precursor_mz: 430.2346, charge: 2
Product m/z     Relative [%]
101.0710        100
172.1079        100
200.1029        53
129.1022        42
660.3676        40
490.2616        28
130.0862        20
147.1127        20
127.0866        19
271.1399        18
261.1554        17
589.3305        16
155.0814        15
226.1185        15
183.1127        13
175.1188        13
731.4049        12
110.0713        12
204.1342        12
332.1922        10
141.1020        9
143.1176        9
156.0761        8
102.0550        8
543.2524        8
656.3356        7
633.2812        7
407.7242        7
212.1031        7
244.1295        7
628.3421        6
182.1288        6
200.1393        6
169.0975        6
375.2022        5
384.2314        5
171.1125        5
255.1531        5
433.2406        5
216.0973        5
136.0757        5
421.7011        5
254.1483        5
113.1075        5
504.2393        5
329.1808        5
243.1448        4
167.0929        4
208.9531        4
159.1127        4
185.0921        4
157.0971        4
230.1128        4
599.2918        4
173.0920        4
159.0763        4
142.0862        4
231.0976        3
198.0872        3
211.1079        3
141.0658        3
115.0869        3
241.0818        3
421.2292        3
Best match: [Carbamidomethyl]-AAAVGTANK
Conf.: highly likely, 85%
Could also be: none of these (less likely, 15%)
Modifications: carbamidomethylation on the N-terminus
Calculated monoisotopic mass: 858.4559 Da
Error: -1.5 ppm
Explained intensity: 69%
Bonds covered: 8 of 8
Stretches of unproven order: none
Assignments: 101.07: a1; 172.11: a2; 200.10: b2; 129.10: y1-H2O; 660.37: y7; 490.26: y5; 130.09: y1-NH3; 147.11: y1; 271.14: b3; 261.16: y2; 589.33: y6; 155.08: int TA-H2O; 731.40: y8; 332.19: y3; 143.12: int AV-CO; 212.10: int GTA-H2O; 244.13: y2-NH3; 171.11: int AV; 433.24: y4; 329.18: int AVGT; 243.14: a3; 157.10: int VG; 230.11: int GTA; 173.09: int TA; 159.08: int GT; 141.07: int GT-H2O; 421.23: parent-H2O++

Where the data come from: The sample material stems from Homo sapiens. Recorded for this sample: material: skin stratum corneum (tape strip); clinical group: actinic keratosis lesion. Proteins were proteolysed with trypsin. How were the spectra acquired? On Q Exactive, using HCD.